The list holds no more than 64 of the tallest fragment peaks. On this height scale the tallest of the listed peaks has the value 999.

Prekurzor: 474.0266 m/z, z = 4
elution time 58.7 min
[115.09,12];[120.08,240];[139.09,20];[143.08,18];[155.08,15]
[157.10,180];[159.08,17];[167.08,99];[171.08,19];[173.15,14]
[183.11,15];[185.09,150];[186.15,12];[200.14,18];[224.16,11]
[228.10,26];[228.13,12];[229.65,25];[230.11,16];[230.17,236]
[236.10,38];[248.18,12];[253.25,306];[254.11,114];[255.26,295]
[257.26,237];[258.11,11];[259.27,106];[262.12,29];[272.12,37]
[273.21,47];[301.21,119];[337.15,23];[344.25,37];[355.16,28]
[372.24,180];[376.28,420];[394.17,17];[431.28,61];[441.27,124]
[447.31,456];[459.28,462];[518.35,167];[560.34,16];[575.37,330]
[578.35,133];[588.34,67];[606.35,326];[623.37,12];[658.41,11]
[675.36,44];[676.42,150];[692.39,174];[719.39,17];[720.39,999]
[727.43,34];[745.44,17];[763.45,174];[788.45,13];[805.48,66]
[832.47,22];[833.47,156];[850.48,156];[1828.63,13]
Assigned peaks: int(AA-CO) = 115.09, F immonium = 120.08, int(AA) = 143.08, int(PS-CO) = 157.10, int(AS) = 159.08, int(PS-H2O) = 167.08, int(PS) = 185.09, int(NI-CO) = 200.14, y2++ = 224.16, int(NI) = 228.13, int(TGA) = 230.11, whole tag = 230.17, int(PSS-H2O) = 254.11, int(FN) = 262.12, int(PSS) = 272.12, a1+ = 273.21, b1+ = 301.21, a2+ = 344.25, b2+ = 372.24, y1+ = 376.28, a3+ = 431.28, b3-H2O+ = 441.27, y2+ = 447.31, b3+ = 459.28, y3+ = 518.35, y4+ = 575.37, y10-H2O++ = 578.35, b4-H2O+ = 588.34, b4+ = 606.35, y5-H2O+ = 658.41, y5+ = 676.42, a5+ = 692.39, b5+ = 720.39, y6-H2O+ = 745.44, y6+ = 763.45, a6+ = 805.48, y7-H2O+ = 832.47, b6+ = 833.47, y7+ = 850.48
Sequences that fit:
1) (+229.16)-AASFNIIPSSTGAAK(+229.16), probability 99%
Error: -0.0 ppm
Share of listed intensity explained: 82%
Backbone bonds with an ion: 13 of 14
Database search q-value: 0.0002
Measured neutral mass: 1892.077 Da
Residues whose order the peaks leave open: I7-P8

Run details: Sampled organism(s): Lathyrus oleraceus subsp. oleraceus. The sample: material: seed protein isolate. Proteins were digested with trypsin. Instrument | Q Exactive.